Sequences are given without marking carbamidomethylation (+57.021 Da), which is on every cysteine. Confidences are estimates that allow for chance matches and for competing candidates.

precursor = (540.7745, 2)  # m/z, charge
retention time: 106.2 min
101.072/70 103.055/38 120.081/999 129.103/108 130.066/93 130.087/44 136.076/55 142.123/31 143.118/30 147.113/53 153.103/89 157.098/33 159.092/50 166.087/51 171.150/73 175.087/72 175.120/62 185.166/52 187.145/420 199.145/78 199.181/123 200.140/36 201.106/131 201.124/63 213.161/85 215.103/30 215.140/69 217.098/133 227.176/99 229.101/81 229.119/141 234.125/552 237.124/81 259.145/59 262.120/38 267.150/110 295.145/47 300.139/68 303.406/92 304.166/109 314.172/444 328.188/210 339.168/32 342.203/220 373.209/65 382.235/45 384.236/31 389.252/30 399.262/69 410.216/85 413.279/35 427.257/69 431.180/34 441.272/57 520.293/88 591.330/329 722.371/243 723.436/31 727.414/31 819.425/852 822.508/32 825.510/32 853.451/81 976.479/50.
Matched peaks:
175.120 → y(1)
389.252 → y(3)
520.293 → y(4)
591.330 → y(5)
722.371 → y(6)
819.425 → y(7)
410.216 → y(7)++
262.120 → b(2)
234.125 → a(2)
187.145 → int IT-CO
201.106 → int PM-CO
215.140 → int IT
229.101 → int PM
300.139 → int PMA
431.180 → int PMAM
120.081 → imm F
Top candidate: NFPMAMITR (0.99)
PTMs: none | Share of listed intensity explained: 52% | Bonds covered: 6 of 8 | Cleavage: one end was not made by the enzyme | Stretches of unproven order: N1-F2, I7-T8

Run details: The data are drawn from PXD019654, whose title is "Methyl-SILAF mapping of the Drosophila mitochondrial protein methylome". Organism of origin: Drosophila melanogaster. Digested with trypsin. Note that fragmentation was by HCD.